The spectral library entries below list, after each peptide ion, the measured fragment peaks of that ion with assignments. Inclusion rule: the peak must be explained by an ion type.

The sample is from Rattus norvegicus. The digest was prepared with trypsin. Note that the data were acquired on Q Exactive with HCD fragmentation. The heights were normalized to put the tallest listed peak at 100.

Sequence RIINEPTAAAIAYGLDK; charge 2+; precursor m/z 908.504
147.113	71	y1
244.129	25	y2-H2O
262.140	100	y2
292.130	13	internal AYG
375.222	35	y3
432.246	90	y4
483.772	19	b9^2
519.287	15	b10^2
575.830	12	b11^2
595.309	87	y5
609.332	10	b5-NH3
626.360	42	b5
666.339	62	y6
779.423	12	y7
850.465	16	y8
895.497	15	b8
966.526	31	b9
1037.570	68	b10
1122.659	27	a11
1150.664	64	b11
1190.640	15	y12
1221.699	83	b12
1384.756	47	b13
1441.771	33	b14
1526.863	22	a15
1554.856	23	b15
1555.861	27	b15+i
1669.865	38	b16
P(correct): 99%